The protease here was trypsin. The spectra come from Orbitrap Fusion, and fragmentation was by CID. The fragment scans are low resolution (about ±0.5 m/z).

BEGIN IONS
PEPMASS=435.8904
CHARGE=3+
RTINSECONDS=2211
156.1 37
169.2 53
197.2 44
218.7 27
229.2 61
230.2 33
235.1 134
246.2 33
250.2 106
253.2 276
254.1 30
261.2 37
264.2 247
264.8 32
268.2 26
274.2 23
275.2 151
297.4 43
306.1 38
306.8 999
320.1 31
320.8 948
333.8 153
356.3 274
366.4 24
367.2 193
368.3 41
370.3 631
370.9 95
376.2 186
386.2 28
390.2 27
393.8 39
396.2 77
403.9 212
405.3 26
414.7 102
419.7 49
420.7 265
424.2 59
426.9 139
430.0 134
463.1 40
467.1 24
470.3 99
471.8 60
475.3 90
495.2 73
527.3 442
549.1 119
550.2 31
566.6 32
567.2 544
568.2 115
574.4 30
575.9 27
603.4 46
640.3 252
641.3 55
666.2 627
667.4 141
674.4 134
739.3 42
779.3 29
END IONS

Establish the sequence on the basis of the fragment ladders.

The precursor has m/z 435.8904 and charge 3+, which gives a neutral mass of 1304.649 Da.

We read the y series from the C-terminus, starting from water plus a proton (19.018):
y1 156.1: +137.1 = H
y2 253.2: +97.1 = P
y ion 567.2: +314.0 = perhaps Q + W (order unknown)
y ion 666.2: +99.0 = V
y ion 779.3: +113.1 = L/I
The gap from the last y ion to the whole peptide (MH+) is 526.4, which corresponds to perhaps C(+57.02) + H, after taking off the terminal +229.16 (order unknown)

b series, reading in from the N-terminus, initial value a proton (1.007):
b1 367.2: +366.2 = H with the terminal +229.16
b3 640.3: +273.1 = perhaps C(+57.02) + L/I, or S + W (order unknown)
b4 739.3: +99.0 = V

b 367.2 plus y 779.3 differs from the neutral mass plus two protons by 160.2 = C(+57.02)

The steps fix (tmt)-HC(cam)LV[gap 314.0]PH, where a mass stands for residues that they leave open. L is written for L/I.

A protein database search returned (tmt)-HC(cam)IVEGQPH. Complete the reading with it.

EGQ weighs 314.123, for the gap of 314.0.
Calculated mass 1304.650 Da; observed 1304.649 Da.

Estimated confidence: high, 99%
Peak labels: 156.1 (y1) | 235.1 (y2-H2O) | 253.2 (y2) | 264.2 (b2++) | 275.2 (y5-H2O++) | 320.8 (b3++) | 333.8 (y6++) | 367.2 (b1) | 368.3 (b1 isotope) | 370.3 (b4++) | 390.2 (y7++) | 430.0 (prec-H2O+++) | 470.3 (y8++) | 527.3 (b2 or b7++) | 567.2 (y5) | 568.2 (y5 isotope) | 575.9 (b8++) | 640.3 (b3) | 641.3 (b3 isotope) | 666.2 (y6) | 667.4 (y6 isotope) | 739.3 (b4) | 779.3 (y7)